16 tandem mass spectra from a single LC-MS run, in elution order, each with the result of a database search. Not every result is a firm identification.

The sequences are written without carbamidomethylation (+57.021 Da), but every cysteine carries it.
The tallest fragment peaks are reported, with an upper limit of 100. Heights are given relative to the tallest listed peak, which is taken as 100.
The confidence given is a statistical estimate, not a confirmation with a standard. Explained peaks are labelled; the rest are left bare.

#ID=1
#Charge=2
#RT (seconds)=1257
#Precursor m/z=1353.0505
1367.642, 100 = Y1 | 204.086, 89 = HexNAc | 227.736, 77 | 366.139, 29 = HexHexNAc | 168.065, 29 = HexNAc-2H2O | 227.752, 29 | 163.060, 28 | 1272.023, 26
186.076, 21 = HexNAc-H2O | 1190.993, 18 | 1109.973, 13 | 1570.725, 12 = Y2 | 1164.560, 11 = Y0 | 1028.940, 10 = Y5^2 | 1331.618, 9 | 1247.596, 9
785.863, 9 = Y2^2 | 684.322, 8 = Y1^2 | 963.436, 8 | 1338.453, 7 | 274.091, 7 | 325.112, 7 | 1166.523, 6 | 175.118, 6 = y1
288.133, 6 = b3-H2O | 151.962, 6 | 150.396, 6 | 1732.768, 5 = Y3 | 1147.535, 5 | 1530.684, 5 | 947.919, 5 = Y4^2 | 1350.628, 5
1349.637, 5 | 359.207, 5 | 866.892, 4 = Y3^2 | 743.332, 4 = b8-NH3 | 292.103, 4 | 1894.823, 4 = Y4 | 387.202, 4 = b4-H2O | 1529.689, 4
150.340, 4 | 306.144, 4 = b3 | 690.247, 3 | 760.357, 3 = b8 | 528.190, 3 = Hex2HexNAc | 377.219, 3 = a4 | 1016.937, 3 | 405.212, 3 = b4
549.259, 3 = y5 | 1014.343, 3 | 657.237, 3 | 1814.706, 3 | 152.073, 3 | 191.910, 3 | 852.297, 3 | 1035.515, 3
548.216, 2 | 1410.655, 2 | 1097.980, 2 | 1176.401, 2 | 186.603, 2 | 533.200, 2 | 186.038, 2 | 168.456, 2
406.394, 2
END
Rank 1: FGTVPNGSTER plus an N-glycan near 1541 Da; its composition is open (prob. 0.90)
Neutral mass: 2704.086 Da

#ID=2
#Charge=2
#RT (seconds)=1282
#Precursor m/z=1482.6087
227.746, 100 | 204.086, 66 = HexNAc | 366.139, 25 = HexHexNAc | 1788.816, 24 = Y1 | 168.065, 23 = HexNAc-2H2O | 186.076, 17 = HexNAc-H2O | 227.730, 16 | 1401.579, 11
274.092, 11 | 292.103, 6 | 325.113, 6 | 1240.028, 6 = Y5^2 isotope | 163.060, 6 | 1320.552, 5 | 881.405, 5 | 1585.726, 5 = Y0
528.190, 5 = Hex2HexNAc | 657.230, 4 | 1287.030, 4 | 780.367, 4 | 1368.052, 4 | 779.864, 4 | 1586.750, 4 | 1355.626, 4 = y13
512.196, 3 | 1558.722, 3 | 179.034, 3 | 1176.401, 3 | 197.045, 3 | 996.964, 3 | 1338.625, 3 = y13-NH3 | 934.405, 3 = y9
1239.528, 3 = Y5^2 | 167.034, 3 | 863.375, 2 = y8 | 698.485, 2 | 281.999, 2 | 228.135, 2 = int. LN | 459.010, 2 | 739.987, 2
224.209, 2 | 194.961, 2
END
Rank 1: TEPPLNASAGDQEEK with an N-glycan of about 1378 Da, composition not settled (prob. 0.90)
Neutral mass: 2963.203 Da

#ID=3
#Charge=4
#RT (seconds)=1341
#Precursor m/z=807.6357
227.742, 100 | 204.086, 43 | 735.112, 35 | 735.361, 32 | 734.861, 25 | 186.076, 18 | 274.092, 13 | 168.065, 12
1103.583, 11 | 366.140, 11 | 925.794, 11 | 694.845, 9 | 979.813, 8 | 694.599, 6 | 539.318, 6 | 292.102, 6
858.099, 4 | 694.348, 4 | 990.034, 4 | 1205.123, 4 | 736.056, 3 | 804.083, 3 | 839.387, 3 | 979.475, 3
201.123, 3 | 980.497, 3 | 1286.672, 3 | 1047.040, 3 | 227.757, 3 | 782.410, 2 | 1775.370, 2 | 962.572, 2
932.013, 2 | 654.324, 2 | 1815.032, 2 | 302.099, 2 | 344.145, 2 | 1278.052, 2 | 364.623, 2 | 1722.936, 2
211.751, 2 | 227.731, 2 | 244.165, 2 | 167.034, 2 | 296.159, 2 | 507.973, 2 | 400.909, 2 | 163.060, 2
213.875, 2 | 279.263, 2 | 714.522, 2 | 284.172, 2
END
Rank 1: no confident match
Neutral mass: 3226.514 Da

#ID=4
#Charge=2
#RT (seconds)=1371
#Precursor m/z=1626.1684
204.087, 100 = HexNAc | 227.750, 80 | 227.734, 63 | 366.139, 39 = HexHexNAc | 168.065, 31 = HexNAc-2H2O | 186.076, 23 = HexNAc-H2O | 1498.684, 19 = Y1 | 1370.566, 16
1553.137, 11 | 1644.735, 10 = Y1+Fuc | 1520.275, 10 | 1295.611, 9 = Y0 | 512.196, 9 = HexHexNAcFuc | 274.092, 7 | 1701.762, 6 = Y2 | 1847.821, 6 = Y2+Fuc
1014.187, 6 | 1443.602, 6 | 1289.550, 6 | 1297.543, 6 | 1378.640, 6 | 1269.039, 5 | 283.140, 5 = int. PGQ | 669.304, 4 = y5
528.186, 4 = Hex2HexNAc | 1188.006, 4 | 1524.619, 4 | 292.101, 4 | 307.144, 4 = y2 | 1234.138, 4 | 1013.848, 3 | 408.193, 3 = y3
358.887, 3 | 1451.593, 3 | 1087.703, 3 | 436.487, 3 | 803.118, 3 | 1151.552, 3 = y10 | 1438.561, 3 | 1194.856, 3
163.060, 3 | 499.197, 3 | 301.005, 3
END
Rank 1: GSPGQTVNFTCK carrying about 1956 Da of N-glycan of unsettled composition (prob. 0.90)
Neutral mass: 3250.322 Da

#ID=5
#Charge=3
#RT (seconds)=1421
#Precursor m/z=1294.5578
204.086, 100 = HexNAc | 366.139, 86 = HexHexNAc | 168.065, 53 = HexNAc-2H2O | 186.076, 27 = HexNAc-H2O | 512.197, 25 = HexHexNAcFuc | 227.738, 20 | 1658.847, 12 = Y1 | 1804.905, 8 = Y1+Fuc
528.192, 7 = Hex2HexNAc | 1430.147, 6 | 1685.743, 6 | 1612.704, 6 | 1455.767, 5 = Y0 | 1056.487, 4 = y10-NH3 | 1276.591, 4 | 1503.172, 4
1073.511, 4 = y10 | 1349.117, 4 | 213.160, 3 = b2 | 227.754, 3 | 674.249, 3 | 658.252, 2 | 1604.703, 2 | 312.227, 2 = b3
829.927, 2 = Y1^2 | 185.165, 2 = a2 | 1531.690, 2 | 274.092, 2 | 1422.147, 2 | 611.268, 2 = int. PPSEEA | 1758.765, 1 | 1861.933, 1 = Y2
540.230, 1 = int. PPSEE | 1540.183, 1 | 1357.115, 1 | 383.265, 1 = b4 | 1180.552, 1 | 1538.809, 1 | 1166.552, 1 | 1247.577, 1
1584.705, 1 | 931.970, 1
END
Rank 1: VLVAPPSEEANTTK plus an N-glycan near 2426 Da; its composition is open (prob. 0.90)
Neutral mass: 3880.652 Da

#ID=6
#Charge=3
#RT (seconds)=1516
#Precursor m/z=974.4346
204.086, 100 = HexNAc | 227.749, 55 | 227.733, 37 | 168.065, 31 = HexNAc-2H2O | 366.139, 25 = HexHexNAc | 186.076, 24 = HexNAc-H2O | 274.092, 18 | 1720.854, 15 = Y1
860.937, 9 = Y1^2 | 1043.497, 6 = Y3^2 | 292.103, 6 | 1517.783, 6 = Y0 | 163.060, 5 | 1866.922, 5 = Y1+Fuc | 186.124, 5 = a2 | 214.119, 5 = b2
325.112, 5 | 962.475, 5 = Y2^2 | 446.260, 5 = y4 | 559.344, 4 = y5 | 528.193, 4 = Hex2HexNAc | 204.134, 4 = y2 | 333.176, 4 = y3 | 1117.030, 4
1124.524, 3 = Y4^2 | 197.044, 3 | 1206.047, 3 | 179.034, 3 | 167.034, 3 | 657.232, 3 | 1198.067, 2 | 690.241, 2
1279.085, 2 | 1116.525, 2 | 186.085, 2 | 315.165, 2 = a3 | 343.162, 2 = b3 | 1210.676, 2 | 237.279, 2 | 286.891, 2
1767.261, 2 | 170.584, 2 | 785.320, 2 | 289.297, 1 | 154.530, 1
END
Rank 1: NVETNNSTVLIEGK plus an N-glycan near 1404 Da; its composition is open (prob. 0.90)
Neutral mass: 2920.282 Da

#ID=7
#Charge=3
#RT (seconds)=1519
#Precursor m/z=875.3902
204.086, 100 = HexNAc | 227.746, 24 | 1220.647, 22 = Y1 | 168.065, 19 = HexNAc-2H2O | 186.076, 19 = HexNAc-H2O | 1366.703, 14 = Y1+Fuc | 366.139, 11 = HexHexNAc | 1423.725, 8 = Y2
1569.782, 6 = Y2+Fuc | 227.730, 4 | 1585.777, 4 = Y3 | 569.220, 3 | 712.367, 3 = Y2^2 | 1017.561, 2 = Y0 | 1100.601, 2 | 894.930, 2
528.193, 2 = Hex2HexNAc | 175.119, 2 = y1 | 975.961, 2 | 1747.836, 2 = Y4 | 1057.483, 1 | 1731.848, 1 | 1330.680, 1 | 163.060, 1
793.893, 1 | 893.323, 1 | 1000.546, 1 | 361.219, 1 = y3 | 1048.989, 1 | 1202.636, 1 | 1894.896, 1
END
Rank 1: AN[+1606.5867]STGILSVR (prob. 0.90)
PTMs: an N-glycan of composition HexNAc4Hex4Fuc1 on N2 | Explained intensity: 81% | Neutral mass: 2623.149 Da

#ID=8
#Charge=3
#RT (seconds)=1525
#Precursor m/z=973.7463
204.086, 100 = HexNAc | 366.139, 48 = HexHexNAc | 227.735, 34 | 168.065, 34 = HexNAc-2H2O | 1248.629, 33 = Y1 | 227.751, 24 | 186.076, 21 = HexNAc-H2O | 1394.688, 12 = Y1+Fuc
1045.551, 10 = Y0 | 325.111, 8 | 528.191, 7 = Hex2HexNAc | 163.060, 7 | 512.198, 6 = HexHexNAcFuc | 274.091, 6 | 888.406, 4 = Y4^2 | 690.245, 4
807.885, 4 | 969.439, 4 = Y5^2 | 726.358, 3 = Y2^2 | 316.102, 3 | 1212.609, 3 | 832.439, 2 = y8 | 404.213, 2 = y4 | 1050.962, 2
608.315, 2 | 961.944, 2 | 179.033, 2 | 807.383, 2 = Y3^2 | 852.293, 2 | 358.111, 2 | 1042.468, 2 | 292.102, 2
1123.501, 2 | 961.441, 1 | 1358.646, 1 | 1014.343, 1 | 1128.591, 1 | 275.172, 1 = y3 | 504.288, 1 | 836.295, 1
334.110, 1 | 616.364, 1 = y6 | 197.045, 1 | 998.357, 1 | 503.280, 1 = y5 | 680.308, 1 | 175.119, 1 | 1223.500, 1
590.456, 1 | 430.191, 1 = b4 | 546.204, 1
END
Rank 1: NVTDLVEGAK plus an N-glycan near 1874 Da; its composition is open (prob. 0.90)
Neutral mass: 2918.217 Da

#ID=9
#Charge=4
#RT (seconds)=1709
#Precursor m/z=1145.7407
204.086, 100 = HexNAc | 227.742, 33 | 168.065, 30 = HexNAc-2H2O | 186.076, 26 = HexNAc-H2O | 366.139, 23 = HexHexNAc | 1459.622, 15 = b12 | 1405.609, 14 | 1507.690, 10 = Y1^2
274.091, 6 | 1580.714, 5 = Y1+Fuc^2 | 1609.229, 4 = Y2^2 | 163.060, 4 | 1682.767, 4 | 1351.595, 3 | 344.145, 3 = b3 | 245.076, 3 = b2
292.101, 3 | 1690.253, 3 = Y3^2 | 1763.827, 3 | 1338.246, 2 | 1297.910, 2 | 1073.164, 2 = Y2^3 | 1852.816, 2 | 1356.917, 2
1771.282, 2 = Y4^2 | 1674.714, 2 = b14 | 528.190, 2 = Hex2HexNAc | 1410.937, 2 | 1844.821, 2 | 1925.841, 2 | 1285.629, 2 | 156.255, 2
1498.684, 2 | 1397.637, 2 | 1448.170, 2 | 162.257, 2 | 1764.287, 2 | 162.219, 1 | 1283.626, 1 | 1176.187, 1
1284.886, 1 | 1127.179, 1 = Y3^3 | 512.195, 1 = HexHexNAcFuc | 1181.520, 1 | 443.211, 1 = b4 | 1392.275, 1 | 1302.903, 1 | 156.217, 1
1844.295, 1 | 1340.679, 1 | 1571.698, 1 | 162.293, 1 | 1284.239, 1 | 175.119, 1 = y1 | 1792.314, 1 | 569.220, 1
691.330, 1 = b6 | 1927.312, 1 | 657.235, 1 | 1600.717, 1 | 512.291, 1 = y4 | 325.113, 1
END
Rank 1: EDVVFTCQVEHDSQPAITENHTVR, glycosylated (about 1769 Da of glycan, composition uncertain) (prob. 0.90)
Neutral mass: 4578.934 Da

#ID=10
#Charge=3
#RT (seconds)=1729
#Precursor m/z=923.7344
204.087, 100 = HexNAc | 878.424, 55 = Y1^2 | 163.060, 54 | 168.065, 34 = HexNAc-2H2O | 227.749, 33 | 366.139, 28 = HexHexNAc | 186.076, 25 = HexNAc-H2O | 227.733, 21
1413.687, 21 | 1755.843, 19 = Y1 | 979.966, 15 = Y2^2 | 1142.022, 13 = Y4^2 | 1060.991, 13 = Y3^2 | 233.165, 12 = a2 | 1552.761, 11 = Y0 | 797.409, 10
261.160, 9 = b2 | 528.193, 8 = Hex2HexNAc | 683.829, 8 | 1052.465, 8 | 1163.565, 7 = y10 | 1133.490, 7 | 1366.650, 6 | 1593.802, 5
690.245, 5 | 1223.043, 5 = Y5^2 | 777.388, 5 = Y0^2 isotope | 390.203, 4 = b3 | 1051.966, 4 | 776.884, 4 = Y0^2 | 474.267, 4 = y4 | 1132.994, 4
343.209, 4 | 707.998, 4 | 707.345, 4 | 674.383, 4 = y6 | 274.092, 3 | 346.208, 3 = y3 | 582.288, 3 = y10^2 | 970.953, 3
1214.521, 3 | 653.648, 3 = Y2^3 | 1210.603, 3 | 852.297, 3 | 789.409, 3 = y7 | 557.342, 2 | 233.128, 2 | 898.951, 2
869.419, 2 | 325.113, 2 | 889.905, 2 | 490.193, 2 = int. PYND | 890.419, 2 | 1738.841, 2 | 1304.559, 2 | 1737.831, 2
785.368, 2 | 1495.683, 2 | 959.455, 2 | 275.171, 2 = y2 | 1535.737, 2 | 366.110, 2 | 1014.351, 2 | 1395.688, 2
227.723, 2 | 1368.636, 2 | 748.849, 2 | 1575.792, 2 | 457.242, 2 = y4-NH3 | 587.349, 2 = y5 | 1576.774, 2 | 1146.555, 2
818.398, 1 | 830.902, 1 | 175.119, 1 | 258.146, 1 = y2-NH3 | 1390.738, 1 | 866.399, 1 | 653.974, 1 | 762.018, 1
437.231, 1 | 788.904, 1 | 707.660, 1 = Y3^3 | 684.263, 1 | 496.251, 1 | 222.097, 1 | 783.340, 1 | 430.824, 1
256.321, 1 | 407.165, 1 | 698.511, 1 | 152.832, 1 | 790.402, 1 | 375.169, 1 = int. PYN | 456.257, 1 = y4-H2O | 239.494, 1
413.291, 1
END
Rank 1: FLEPYN[+1216.4229]DSIQAQK (prob. 0.90)
PTMs: an N-glycan of composition HexNAc2Hex5 on N6 | Explained intensity: 59% | Neutral mass: 2768.181 Da

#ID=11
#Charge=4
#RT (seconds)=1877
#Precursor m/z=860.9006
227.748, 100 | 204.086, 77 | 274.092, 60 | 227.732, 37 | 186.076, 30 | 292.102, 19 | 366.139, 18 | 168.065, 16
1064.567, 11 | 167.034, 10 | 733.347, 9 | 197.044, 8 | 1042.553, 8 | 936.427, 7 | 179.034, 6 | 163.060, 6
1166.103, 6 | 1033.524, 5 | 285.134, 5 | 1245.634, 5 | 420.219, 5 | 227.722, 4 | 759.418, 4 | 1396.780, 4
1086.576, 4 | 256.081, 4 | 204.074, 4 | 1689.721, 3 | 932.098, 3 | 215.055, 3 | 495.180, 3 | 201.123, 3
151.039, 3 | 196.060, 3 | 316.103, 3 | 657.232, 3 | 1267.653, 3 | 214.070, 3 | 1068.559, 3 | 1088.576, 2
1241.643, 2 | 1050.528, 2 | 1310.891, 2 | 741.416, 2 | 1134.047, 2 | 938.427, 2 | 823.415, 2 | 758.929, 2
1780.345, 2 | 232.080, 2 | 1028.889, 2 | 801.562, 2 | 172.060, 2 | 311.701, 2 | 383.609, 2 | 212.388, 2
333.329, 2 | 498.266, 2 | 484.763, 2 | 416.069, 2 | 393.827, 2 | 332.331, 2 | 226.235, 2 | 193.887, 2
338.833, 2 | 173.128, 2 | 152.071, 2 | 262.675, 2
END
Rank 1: no peptide assigned
Neutral mass: 3439.573 Da

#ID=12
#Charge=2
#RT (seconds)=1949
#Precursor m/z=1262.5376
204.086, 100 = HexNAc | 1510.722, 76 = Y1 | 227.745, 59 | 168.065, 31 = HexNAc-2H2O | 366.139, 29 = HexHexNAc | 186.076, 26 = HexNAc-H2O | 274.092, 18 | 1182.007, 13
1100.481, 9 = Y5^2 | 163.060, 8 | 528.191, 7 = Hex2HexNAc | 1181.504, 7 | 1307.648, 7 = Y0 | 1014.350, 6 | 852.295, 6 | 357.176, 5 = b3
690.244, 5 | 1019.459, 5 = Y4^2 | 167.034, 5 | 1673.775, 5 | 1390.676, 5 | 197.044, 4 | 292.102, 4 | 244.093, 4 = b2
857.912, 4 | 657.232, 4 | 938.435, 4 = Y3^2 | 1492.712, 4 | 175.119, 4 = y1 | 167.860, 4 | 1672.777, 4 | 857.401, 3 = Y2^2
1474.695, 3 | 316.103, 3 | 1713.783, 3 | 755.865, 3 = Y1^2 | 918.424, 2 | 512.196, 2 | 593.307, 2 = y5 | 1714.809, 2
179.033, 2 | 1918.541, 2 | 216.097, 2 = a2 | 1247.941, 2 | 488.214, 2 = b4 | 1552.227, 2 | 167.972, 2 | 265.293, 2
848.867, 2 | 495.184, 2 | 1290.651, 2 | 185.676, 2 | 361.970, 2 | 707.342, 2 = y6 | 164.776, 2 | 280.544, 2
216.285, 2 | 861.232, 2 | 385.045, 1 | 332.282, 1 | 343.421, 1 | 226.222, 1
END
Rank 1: NELMLNSSLMR, glycosylated (about 1216 Da of glycan, composition uncertain) (prob. 0.90)
Neutral mass: 2523.061 Da

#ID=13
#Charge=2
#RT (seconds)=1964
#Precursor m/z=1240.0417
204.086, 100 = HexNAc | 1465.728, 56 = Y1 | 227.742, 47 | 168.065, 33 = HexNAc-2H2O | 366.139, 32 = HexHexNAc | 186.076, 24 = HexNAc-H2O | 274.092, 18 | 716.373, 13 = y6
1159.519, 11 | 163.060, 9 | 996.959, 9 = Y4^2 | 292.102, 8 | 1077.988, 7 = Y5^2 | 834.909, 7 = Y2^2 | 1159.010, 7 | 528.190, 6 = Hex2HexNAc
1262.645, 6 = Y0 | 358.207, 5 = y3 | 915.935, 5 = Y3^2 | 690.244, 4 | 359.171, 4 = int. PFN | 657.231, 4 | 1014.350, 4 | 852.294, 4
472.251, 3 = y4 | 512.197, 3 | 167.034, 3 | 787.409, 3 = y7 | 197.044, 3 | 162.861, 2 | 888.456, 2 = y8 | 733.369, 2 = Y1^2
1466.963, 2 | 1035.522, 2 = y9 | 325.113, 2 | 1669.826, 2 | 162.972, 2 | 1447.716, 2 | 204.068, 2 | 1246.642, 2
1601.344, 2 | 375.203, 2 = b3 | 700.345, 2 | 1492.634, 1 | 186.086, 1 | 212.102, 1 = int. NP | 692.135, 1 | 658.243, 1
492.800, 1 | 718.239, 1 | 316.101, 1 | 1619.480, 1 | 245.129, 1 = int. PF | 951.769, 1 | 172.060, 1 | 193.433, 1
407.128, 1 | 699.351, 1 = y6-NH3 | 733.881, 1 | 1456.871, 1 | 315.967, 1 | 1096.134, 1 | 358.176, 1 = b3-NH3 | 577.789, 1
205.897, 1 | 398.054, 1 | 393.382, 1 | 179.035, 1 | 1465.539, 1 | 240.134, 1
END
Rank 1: INFTAPFNPNK carrying about 1216 Da of N-glycan of unsettled composition (prob. 0.90)
Neutral mass: 2478.069 Da

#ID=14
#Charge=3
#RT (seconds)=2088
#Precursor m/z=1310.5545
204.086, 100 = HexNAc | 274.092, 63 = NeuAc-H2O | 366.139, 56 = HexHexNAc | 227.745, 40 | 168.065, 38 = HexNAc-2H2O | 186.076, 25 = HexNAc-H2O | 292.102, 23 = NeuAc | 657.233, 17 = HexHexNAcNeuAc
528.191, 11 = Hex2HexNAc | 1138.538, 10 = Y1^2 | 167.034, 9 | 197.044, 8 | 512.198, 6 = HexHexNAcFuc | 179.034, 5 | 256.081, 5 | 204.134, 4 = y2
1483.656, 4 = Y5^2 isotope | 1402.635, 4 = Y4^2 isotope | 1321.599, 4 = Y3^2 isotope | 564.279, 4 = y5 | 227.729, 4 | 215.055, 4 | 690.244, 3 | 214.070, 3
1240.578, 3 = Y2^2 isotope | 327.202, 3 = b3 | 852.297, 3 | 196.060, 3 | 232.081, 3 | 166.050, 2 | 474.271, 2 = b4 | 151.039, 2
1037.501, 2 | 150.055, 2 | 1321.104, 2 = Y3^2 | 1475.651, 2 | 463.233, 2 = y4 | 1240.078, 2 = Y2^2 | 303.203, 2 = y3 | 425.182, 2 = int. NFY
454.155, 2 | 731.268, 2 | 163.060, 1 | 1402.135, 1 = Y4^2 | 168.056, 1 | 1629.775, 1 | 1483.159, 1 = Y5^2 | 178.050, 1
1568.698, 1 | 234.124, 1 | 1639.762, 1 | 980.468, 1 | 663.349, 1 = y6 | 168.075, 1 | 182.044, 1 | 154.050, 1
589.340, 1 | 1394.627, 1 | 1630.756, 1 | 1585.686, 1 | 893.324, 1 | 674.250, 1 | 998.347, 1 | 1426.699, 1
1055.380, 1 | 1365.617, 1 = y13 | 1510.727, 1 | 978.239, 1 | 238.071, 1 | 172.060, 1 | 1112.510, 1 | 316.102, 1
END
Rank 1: VINFYAGANQSMNVTCVGK and an N-glycan of composition HexNAc3Hex5Fuc1NeuAc1 (+1856.656 Da), position not fixed by the fragments (prob. 0.90)
Neutral mass: 3928.642 Da

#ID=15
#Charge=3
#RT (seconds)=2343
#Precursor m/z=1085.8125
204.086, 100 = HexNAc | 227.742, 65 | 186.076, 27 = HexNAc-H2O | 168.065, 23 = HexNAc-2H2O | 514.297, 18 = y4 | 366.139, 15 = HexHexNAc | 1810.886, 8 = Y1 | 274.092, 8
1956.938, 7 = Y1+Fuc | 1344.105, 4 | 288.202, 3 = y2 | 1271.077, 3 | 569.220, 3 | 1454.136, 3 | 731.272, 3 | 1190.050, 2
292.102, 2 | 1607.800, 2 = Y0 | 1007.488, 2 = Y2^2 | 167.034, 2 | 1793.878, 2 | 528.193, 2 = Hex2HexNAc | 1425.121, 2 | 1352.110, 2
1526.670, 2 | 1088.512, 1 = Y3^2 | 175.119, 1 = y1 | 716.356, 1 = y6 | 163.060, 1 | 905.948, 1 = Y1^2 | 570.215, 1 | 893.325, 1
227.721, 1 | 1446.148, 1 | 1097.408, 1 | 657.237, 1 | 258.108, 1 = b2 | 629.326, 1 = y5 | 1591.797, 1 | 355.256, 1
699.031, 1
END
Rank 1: EQLFFNLSDPELR carrying about 1648 Da of N-glycan of unsettled composition (prob. 0.90)
Neutral mass: 3254.416 Da

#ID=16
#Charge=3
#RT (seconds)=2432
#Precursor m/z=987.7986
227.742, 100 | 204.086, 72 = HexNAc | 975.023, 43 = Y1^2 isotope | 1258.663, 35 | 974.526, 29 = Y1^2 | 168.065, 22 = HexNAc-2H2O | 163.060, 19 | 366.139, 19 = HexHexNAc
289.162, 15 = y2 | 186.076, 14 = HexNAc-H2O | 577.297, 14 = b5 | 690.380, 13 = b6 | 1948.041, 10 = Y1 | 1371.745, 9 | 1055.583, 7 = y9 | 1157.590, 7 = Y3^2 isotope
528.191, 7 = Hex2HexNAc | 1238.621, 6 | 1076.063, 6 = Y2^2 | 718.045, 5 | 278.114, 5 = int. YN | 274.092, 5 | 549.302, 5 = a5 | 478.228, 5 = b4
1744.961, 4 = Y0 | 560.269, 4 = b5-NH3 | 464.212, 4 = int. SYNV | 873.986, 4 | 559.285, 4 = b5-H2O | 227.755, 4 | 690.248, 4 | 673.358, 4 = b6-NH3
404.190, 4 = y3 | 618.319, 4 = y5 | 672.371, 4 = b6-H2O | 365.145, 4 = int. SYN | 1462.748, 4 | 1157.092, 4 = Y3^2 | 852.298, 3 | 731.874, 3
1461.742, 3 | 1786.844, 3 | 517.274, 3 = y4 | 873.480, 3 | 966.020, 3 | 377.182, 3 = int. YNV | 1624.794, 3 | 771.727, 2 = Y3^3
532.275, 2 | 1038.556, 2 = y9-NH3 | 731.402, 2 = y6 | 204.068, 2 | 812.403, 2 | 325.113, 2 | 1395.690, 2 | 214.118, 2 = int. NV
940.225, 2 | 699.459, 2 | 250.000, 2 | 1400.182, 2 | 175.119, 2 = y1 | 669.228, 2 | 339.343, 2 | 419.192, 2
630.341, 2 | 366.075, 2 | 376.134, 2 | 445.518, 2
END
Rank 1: LSYNVIPLN[+1216.4229]LTLDNR (prob. 0.90)
PTMs: an N-glycan of composition HexNAc2Hex5 on N9 | Explained intensity: 58% | Neutral mass: 2960.374 Da

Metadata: Peptides were generated by digestion with trypsin. Fragmented by HCD.